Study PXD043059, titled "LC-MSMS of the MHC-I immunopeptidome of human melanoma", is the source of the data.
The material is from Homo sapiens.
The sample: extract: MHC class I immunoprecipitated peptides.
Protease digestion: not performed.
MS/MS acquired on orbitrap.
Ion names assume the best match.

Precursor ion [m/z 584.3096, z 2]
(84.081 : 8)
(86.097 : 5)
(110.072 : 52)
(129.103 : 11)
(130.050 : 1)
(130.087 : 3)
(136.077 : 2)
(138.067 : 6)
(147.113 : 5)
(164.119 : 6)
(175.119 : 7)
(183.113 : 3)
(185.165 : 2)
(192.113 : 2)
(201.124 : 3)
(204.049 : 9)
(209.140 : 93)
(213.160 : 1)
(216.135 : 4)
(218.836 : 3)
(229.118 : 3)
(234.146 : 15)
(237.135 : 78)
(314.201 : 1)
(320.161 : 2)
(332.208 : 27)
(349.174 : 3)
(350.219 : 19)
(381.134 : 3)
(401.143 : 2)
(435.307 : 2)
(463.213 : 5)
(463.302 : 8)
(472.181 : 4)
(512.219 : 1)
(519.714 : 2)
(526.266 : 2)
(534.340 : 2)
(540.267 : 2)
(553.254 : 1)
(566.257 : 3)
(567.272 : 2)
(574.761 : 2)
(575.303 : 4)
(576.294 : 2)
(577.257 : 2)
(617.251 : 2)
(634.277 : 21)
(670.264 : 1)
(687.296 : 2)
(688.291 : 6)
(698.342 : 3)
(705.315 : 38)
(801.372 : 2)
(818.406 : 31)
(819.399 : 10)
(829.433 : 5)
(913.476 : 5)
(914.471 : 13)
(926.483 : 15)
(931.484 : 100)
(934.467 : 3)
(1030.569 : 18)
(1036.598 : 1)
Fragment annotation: y9 (931.484), a2 (209.140), b2 (237.135), Imm-H (110.072), y7 (705.315), y8 (818.406), b3-H2O (332.208), y6 (634.277), b3 (350.219), y10 (1030.569), y2 (234.146), y9-NH3 (914.471), y1-H2O (129.103), b4 (463.302), Imm-K-NH3 (84.081), y7-NH3 (688.291), y1 (147.113), Imm-L/I (86.097), y4 (463.213), y9-H2O (913.476), precursor-H2O(2+) (575.303), y2-H2O (216.135), y1-NH3 (130.087), y3 (349.174), b9 (934.467), int(GNND) (401.143), b5 (534.340), y8-NH3 (801.372), y7-H2O (687.296), int(VI-CO) (185.165), y6-NH3 (617.251), a4 (435.307), y5 (577.257), int(VI) (213.160)
Sequence: HVIIAGNNDSK (99%)
Formula: C49H82N16O17; Monoisotopic mass: 1166.6044 Da; Mass error: +0.2 ppm; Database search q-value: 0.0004; From protein: Polyprenol dehydrogenase (DHRSX, Q8N5I4); Organism: Homo sapiens; Precursor neutral mass: 1166.605 Da